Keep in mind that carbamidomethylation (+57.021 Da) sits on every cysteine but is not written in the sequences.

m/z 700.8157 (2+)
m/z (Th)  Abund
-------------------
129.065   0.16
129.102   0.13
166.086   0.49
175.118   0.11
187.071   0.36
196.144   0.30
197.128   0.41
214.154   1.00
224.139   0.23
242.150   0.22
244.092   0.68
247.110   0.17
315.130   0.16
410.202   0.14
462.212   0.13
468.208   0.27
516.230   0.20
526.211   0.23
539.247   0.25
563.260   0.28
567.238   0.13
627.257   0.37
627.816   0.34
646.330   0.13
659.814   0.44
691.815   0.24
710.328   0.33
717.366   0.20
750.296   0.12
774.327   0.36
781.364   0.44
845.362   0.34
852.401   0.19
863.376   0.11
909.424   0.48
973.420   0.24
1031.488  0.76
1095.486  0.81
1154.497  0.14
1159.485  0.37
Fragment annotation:
a2	214.154
y11-CH4SO	1095.486
internal-GEG	244.092
y9-CH4SO	909.424
y7-CH4SO	781.364
y5	627.257
y11	1159.485
y6	774.327
y7	845.362
y6-CH4SO	710.328
y5-CH4SO	563.260
b5-NH3	468.208
b6-NH3	539.247
y9	973.420
precursor-H2O²⁺	691.815
b2-H2O	224.139
y4	526.211
b2	242.150
y8-CH4SO	852.401
internal-GEGA	315.130
b4-H2O	410.202
y4-CH4SO	462.212
y1	175.118
Ranked matches: {"QIGEGAAFTGM(ox)M(ox)R": 0.99}
Modifications: oxidation on M11 and oxidation on M12
Molecular formula: C57H93N17O20S2
Monoisotopic mass: 1399.6224 Da
Precursor error: -4.0 ppm
Backbone bonds with an ion: 7 of 12
Species: Flavobacterium johnsoniae
Residues whose order the peaks leave open: Q1-I2, G3-E4, G5-A6, G10-M12

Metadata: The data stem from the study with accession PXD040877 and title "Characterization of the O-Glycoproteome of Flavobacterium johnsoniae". The biological source of the sample is Flavobacterium johnsoniae UW101. Recorded for this sample: strain: UW101; extract: SDS-PAGE gel bands, trypsin digest. The peptides result from digestion with trypsin. The instrument was Orbitrap Fusion Lumos.